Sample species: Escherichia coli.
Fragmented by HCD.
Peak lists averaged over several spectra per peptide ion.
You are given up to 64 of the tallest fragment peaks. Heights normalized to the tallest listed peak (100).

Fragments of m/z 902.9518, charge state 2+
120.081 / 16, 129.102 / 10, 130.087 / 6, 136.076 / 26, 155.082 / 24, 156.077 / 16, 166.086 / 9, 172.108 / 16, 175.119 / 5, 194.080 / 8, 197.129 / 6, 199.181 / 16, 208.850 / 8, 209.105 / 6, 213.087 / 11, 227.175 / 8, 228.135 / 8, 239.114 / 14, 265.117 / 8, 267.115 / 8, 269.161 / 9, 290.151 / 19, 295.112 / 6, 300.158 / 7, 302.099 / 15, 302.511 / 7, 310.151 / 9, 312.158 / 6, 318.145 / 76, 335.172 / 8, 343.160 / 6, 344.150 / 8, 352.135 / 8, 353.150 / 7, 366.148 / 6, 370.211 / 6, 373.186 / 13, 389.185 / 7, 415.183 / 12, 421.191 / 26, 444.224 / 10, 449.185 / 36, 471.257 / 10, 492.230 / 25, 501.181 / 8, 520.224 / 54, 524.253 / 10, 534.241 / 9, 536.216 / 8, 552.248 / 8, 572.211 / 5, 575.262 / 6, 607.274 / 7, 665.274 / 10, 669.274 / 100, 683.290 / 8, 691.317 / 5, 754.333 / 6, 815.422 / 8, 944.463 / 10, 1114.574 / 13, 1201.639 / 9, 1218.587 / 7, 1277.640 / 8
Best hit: LLDDAYGIESGTVTTIH - almost certain, 99%
Modified residues: none | Formula: C79H125N19O29 | Theoretical neutral mass: 1803.8891 Da | Cleavages seen: 9 of 16 | Protein match: D-erythrose-4-phosphate dehydrogenase (epd, P0A9B6) | Protein positions: 166-182 | Organism: Escherichia coli | Order not shown by the fragments: D3-A5, G7-I8, S10-V13
Peak identities: 136.076 [Imm-Y], 199.181 [a2], 156.077 [y1], 1114.574 [y11], 471.257 [y4], 944.463 [y9], 269.161 [y2], 1277.640 [y12], 815.422 [y8], 227.175 [b2], 370.211 [y3]